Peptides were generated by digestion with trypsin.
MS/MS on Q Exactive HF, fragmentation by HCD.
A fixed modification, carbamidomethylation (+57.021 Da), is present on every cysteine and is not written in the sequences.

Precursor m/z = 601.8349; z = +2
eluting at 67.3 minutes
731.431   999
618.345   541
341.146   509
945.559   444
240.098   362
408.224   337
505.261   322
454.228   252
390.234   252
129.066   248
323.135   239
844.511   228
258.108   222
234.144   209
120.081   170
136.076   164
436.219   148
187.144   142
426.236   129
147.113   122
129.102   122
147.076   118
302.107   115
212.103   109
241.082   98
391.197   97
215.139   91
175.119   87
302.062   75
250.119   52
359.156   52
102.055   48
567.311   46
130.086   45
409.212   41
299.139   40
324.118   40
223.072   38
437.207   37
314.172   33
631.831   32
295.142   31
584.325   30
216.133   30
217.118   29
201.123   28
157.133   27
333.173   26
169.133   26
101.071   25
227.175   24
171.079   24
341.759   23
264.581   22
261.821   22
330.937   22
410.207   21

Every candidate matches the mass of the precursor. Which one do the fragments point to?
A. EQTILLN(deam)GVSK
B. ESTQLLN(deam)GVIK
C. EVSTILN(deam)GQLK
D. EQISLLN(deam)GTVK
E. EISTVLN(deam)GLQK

Option A: EQTILLN(deam)GVSK. Matched b and y ions: 10 for A, 1 for B, 1 for C, 3 for D and 1 for E.

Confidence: 99%
Marked peaks: Q immonium = 101.07; a1+ = 102.06; y1-H2O+ = 129.10; y1-NH3+ = 130.09; y1+ = 147.11; int TI-CO = 187.14; int TI = 215.14; y2-H2O+ = 216.13; y2-NH3+ = 217.12; int IL = 227.18; y2+ = 234.14; b2-H2O+ = 240.10; b2-NH3+ = 241.08; b2+ = 258.11; b3-H2O+ = 341.15; b3+ = 359.16; y4+ = 390.23; b4-H2O+ = 454.23; y5+ = 505.26; b5-H2O+ = 567.31; y6+ = 618.35; y7+ = 731.43; y8+ = 844.51; y9+ = 945.56